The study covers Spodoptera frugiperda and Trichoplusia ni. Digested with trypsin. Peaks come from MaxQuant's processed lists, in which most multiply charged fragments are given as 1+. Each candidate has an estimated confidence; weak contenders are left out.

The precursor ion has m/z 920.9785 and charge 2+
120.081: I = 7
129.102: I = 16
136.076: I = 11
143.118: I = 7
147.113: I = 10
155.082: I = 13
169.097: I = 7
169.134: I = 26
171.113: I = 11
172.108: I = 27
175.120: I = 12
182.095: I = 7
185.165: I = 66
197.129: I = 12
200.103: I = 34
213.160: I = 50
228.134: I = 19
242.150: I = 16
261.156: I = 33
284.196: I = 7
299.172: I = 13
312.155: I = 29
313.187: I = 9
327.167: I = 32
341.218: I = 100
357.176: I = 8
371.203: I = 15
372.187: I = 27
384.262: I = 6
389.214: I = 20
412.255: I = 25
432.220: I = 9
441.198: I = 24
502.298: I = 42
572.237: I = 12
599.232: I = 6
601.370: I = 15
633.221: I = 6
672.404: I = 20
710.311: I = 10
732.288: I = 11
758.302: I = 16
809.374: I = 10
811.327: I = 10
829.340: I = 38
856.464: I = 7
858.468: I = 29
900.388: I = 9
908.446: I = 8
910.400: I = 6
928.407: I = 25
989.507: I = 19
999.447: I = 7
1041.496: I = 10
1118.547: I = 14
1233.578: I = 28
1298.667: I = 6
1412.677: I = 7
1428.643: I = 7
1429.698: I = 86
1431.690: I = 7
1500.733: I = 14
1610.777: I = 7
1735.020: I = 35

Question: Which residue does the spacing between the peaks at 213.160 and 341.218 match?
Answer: The separation is 128.058, consistent with glutamine (Q) at residue mass 128.059.

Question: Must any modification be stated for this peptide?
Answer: No, none.

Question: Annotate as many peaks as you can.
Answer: 147.11 [y1 +K]; 261.16 [y2 +N]; 389.21 [y3 +Q]; 502.30 [y4 +I]; 601.37 [y5 +V]; 672.40 [y6 +A]; 858.47 [y8 +GE]; 989.51 [y9 +M]; 1118.55 [y10 +E]; 1233.58 [y11 +D]; 1429.70 [y13 +PV]; 1500.73 [y14 +A]; 213.16 [b2 +LV]; 341.22 [b3 +Q]; 412.26 [b4 +A]; 129.10 [y1-H2O]; 371.20 [y3-H2O]; 372.19 [y3-NH3]; 1412.68 [y13-NH3]; 1610.78 [y15-H2O]; 185.17 [a2]; 384.26 [a4]; 143.12 [internal AV-CO]; 169.10 [internal AP]; 169.13 [internal PV-CO]; 171.11 [internal AV]; 172.11 [internal QA-CO]; 197.13 [internal PV]; 200.10 [internal QA]; 228.13 [internal VQ]; 242.15 [internal IQ]; 284.20 [internal AVI]; 299.17 [internal VQA]; 312.16 [internal PVD]; 357.18 [internal GEAV]; 441.20 [internal PVDE]; 572.24 [internal PVDEM]

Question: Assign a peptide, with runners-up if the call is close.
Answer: LVQAPVDEMGEAVIQNK
P(correct): 99%

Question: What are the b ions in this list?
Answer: b2, b3 and b4.

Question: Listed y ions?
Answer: y1, y2, y3, y4, y5, y6, y8, y9, y10, y11, y13 and y14.

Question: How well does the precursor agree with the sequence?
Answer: The error is +1.3 ppm relative to the theoretical m/z of 920.9773.